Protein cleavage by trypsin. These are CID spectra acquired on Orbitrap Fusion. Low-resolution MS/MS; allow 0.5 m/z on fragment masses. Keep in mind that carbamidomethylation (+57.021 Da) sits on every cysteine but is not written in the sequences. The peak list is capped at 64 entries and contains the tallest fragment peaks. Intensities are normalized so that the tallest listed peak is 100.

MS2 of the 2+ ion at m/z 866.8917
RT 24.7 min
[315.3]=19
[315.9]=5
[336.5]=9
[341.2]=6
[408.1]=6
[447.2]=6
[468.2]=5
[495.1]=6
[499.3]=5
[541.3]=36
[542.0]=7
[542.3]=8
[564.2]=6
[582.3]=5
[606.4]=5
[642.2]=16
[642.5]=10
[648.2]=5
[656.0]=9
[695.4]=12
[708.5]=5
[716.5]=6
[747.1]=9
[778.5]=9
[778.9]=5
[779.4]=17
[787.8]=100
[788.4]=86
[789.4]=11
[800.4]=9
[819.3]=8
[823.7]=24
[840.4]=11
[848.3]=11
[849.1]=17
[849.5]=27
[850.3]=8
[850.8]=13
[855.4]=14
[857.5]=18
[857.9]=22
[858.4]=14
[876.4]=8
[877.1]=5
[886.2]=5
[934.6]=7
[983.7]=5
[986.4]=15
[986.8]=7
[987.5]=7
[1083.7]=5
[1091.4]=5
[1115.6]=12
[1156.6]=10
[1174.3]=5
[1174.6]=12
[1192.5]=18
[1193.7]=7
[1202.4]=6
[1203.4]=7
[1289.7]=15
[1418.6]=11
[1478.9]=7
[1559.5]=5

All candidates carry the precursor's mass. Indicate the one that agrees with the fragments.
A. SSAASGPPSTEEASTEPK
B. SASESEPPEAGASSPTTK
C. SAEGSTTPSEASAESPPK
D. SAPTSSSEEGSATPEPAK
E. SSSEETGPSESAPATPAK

The peptide is SAPTSSSEEGSATPEPAK (D). Compare the matched b and y ions: 3 for A, 3 for B, 3 for C, 16 for D and 4 for E.

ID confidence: 99%
Peaks accounted for: [(315.3, "y3"), (541.3, "y5"), (642.2, "y6"), (695.4, "y7-18"), (778.9, "y16-18^2"), (787.8, "y16^2"), (800.4, "y8"), (823.7, "y17^2"), (840.4, "y9-17"), (857.5, "y9"), (857.9, "prec-18^2"), (876.4, "b9"), (986.4, "y10"), (1091.4, "b12"), (1115.6, "y11"), (1174.6, "b13-18"), (1192.5, "b13"), (1193.7, "b13 iso1"), (1202.4, "y12"), (1289.7, "y13 or b14"), (1418.6, "b15")]